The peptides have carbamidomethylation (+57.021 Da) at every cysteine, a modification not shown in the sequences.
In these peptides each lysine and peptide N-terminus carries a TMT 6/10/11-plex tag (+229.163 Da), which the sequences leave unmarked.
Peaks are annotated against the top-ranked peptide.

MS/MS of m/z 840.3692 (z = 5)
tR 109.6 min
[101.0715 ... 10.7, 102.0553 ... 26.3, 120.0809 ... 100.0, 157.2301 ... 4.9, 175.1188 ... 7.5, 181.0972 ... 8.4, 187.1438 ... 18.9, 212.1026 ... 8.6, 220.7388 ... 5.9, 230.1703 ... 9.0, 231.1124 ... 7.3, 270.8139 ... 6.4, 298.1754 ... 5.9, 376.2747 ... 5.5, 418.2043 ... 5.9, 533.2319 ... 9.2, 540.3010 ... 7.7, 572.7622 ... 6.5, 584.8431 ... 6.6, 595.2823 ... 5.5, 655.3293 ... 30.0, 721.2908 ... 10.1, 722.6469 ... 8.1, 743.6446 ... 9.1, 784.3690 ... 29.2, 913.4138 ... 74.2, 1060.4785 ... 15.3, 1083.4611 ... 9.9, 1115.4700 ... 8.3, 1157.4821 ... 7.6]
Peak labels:
m/z 120.0809: imm(F)
m/z 913.4138: b5
m/z 655.3293: b3
m/z 784.3690: b4
m/z 102.0553: imm(E)
m/z 1060.4785: b6
m/z 101.0715: imm(Q)
m/z 721.2908: y6
m/z 533.2319: y4
m/z 743.6446: y17(3+)
m/z 230.1703: intact tag
m/z 540.3010: b2
m/z 175.1188: y1
m/z 418.2043: y3
Assignment: YFDEEFTAQTITIT[Phospho]PPEKYDDDGM[Oxidation]DGMDNER, weak, 50%; else YFDEEFTAQTITITPPEKY[Phospho]DDDGM[Oxidation]DGMDNER, very weak, 10%; else YFDEEFTAQT[Phospho]ITITPPEKYDDDGM[Oxidation]DGMDNER, very weak, 10%; else YFDEEFTAQTIT[Phospho]ITPPEKYDDDGM[Oxidation]DGMDNER, very weak, 10%
These differ only in where the modification sits.
Protein: RAC-gamma serine/threonine-protein kinase (Akt3, Q9WUA6) | Protein's organism: Mus musculus | Measured neutral mass: 4196.810 Da

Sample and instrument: This one is from Mus musculus. Experimental condition: method: TMT labelled, phosphopeptide enrichment, LC-MS/MS. Proteins were digested with trypsin. Fragmentation was carried out by HCD.